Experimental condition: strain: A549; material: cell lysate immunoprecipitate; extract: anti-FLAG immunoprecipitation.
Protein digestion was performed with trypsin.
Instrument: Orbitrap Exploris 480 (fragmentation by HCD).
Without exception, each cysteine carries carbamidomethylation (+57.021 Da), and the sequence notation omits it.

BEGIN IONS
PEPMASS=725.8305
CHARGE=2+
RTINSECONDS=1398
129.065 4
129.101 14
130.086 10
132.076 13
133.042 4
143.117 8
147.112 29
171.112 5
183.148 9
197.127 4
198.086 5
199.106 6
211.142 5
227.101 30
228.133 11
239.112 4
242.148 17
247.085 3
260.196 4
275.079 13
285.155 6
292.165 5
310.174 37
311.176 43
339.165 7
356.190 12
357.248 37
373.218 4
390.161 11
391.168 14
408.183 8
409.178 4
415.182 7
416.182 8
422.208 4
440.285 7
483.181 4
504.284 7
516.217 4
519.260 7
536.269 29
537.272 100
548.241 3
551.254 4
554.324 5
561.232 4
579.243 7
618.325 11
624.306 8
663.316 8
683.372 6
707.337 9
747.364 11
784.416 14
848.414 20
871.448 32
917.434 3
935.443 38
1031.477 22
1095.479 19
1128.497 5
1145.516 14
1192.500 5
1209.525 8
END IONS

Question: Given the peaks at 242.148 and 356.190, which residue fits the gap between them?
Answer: A residue mass of 114.043, that of asparagine (N), matches the observed gap of 114.042.

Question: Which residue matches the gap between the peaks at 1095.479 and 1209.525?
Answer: Gap 114.046: asparagine (N), residue mass 114.043.

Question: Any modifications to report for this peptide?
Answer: Yes. Mods: oxidation on M10.

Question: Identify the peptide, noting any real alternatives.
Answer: {"AGLNCSTENM[Oxidation]PIK": 0.99}

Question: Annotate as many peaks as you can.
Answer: {"935.443": "y8", "357.248": "y3", "871.448": "y8-CH4SO", "147.112": "y1", "1031.477": "y9-CH4SO", "848.414": "y7", "1095.479": "y9", "242.148": "b3", "1145.516": "y10-CH4SO", "784.416": "y7-CH4SO", "129.101": "y1-H2O", "356.190": "b4", "618.325": "y5", "747.364": "y6", "130.086": "y1-NH3", "1209.525": "y10", "339.165": "b4-NH3", "440.285": "y4-CH4SO", "504.284": "y4", "683.372": "y6-CH4SO", "285.155": "int GLN", "1192.500": "y10-NH3", "554.324": "y5-CH4SO", "516.217": "b5", "133.042": "Imm-C(cam)", "260.196": "y2", "129.065": "b2", "917.434": "y8-H2O", "548.241": "y9(2+)"}

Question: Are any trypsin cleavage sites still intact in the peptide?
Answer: Missed sites: 0.

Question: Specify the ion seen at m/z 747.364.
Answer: What appears at m/z 747.364 is y6, namely the last 6 residues (ENMPIK), charge 1+.

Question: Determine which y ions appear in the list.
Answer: y1, y2, y3, y4, y5, y6, y7, y8, y9 and y10.